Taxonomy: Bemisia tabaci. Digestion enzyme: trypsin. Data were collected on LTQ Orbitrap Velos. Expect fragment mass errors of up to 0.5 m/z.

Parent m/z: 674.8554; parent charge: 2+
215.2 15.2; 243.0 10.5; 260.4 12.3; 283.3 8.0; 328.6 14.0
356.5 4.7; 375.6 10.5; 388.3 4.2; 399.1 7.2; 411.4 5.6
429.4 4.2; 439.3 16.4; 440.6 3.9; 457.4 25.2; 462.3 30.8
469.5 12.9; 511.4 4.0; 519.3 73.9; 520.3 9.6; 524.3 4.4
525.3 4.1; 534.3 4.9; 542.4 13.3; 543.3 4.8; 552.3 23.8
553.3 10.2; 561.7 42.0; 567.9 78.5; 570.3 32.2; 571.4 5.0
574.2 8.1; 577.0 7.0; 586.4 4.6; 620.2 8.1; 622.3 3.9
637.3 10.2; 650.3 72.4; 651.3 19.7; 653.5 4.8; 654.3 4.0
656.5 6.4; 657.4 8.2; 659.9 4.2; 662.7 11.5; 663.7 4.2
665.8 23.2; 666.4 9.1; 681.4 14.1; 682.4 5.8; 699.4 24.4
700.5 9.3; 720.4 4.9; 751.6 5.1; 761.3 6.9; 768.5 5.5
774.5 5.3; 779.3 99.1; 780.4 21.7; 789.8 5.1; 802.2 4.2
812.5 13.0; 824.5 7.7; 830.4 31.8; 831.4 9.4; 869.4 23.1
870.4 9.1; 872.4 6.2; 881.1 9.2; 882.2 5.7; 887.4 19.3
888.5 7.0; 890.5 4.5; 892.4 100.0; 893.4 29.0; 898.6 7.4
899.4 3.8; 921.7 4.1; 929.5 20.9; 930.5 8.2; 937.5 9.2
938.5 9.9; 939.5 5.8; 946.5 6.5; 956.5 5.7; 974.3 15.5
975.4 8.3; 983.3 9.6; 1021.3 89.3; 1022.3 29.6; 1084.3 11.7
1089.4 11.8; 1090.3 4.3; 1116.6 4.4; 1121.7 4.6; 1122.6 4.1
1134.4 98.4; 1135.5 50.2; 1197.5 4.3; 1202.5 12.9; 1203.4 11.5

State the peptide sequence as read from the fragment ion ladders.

The uncharged mass of the precursor at m/z 674.8554 (2+) is 1347.696 Da.

Reading from the C-terminal end, the y series starts at water plus a proton (19.018):
y(n) 462.3: +443.3 = unidentified residues
y(n) 519.3: +57.0 = G
y(n) 650.3: +131.0 = M
y(n) 779.3: +129.0 = E
y(n) 892.4: +113.1 = L/I
y(n) 1021.3: +128.9 = E
y(n) 1134.4: +113.1 = L/I
From the last y ion to the intact peptide (MH+): 214.3 = a gap (could be D + V, or L/I + T, in either order)

Take a proton (1.007) as the start and read the b series from the N-terminus:
b2 215.2: +214.2 = a gap (could be D + V, or L/I + T, in either order)
b4 457.4: +242.2 = a gap (could be E + L/I, or K/Q + N, in either order)
b5 570.3: +112.9 = L/I
b6 699.4: +129.1 = E
b7 830.4: +131.0 = M
b8 887.4: +57.0 = G
b9 974.3: +86.9 = S
b10 1089.4: +115.1 = D
b11 1202.5: +113.1 = L/I
(MH+ - H2O) less the final b ion: 128.2 = K/Q

These singly charged ions give only part of the sequence: [214.2]LELEMGSDL(K/Q). Each L may be isoleucine.

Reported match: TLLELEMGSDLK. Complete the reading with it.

TL accounts for the 214.2 gap (calc. 214.132).
Calculated mass 1347.696 Da; observed 1347.696 Da.

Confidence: 0.99
Ions assigned:
462.3: y4
519.3: y5
650.3: y6
779.3: y7
892.4: y8
1021.3: y9
511.4: y9²⁺
1134.4: y10
567.9: y10²⁺
215.2: b2
457.4: b4
570.3: b5
699.4: b6
830.4: b7
887.4: b8
974.3: b9
1089.4: b10
1202.5: b11
761.3: y7-H2O
1116.6: y10-H2O
552.3: b5-H2O
681.4: b6-H2O
812.5: b7-H2O
869.4: b8-H2O
956.5: b9-H2O
542.4: a5
946.5: a9
665.8: prec-H2O²⁺
520.3: y5+i
553.3: b5-H2O+i
571.4: b5+i
651.3: y6+i
682.4: b6-H2O+i
700.5: b6+i
780.4: y7+i
831.4: b7+i
870.4: b8-H2O+i
888.5: b8+i
893.4: y8+i
975.4: b9+i
1022.3: y9+i
1090.3: b10+i
1135.5: y10+i
1203.4: b11+i